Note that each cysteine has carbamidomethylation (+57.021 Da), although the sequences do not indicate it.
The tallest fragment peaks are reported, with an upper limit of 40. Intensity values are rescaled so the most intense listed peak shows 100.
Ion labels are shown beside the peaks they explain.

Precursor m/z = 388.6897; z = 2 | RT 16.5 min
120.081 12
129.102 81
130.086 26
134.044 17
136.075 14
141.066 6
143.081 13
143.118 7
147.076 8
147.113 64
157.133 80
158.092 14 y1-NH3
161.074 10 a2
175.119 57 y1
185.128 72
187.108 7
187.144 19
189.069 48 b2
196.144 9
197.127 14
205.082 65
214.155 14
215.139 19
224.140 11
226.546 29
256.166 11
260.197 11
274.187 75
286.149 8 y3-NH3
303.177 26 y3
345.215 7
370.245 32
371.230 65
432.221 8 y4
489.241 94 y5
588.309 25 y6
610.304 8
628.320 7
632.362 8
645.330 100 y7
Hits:
- MGVGEGAR [high]
Mods: none; Elemental formula: C30H53N11O11S; Precursor mass error: +0.2 ppm; Intensity explained: 33%; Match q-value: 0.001; Protein's organism: Fervidobacterium changbaicum; Precursor neutral mass: 775.365 Da; Order not shown by the fragments: G6-A7

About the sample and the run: Sample origin: Fervidobacterium changbaicum. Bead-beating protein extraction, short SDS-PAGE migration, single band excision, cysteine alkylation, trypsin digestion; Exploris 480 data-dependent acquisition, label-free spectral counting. Sample conditions: strain: CBS-1; genome: CP026721. The protein sample was treated with trypsin for digestion. Spectra from Orbitrap Exploris 480.